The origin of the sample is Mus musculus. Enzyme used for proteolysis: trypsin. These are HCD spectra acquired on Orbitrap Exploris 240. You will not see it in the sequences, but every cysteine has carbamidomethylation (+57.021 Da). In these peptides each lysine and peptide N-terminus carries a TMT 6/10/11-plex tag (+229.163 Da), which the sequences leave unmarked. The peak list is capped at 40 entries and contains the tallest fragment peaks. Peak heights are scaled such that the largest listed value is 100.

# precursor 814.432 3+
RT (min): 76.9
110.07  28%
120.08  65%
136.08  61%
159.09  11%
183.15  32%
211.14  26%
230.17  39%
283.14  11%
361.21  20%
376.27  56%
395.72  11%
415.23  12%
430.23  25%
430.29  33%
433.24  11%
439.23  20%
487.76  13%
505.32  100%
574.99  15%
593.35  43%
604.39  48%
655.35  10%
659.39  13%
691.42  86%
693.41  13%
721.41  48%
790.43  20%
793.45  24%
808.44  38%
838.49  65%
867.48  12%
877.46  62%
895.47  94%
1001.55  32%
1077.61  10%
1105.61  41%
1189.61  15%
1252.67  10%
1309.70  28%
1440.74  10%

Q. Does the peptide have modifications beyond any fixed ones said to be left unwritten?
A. No, there is none to report.

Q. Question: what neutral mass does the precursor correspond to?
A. 2440.274 Da. Working: subtract the proton mass 1.00728 from the m/z, then multiply by 3.

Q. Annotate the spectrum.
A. 120.08 is imm(F); 136.08 is imm(Y); 183.15 is PL-CO internal; 211.14 is PL internal; 230.17 is intact tag; 376.27 is y1; 415.23 is PLFG internal; 430.29 is b2; 505.32 is y2; 593.35 is b3; 604.39 is y3; 691.42 is y4; 693.41 is a4; 721.41 is b4; 790.43 is b5-H2O; 808.44 is b5; 838.49 is y5; 867.48 is a6; 877.46 is b6-H2O; 895.47 is b6; 1001.55 is y6; 1077.61 is a8; 1105.61 is b8; 1189.61 is y8; 1252.67 is b9; 1309.70 is b10; 1440.74 is b11

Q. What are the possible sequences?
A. SIYQSSPLFGMYFSVEK [very high]

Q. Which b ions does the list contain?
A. b2, b3, b4, b5, b6, b8, b9, b10 and b11.

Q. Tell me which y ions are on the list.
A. y1, y2, y3, y4, y5, y6 and y8.

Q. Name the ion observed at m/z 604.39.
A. For m/z 604.39, the assignment is y3: the last 3 residues (VEK), charge 1+.